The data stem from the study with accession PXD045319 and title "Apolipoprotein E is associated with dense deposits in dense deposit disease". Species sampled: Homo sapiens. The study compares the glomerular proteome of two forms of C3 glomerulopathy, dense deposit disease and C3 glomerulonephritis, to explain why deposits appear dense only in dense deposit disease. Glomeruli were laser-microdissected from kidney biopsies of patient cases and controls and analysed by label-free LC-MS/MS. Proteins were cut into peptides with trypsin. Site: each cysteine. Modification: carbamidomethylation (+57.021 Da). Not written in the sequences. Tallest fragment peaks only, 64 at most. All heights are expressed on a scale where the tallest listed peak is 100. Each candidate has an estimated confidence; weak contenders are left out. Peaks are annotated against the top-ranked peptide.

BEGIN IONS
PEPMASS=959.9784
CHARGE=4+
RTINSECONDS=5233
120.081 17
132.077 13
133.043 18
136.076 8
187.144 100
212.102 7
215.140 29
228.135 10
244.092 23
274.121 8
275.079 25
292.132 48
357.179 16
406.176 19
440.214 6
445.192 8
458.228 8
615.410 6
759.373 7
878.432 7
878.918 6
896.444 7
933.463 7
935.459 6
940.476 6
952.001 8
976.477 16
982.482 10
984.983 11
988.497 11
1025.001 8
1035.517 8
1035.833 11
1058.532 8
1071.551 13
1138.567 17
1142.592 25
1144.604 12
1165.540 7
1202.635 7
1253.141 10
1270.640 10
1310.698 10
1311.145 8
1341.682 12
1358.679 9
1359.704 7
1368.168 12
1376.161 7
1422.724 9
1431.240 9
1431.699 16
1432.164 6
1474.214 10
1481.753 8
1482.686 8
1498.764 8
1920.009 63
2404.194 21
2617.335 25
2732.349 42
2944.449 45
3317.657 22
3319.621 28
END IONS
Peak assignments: y2 292.132 | y3 406.176 | y8 976.477 | b2 215.140 | b4 445.192 | b15²⁺ 878.432 | b16²⁺ 935.459 | b17²⁺ 984.983 | b20²⁺ 1138.567 | b20³⁺ 759.373 | b21 2404.194 | b22²⁺ 1253.141 | b25²⁺ 1431.240 | b26²⁺ 1481.753 | y2-H2O 274.121 | b24-NH3²⁺ 1358.679 | b25-NH3²⁺ 1422.724 | b26-H2O 2944.449 | a2 187.144 | int. LDQ 357.179 | imm(C(cam)) 133.043
Candidates, best first: {"TIDDLEEK(ac)LAQAKEENVGLHQTLDQTLNELNCI": "less likely", "TIDDLEEKLAQAK(ac)EENVGLHQTLDQTLNELNCI": "less likely"}
Neutral mass: 3835.884 Da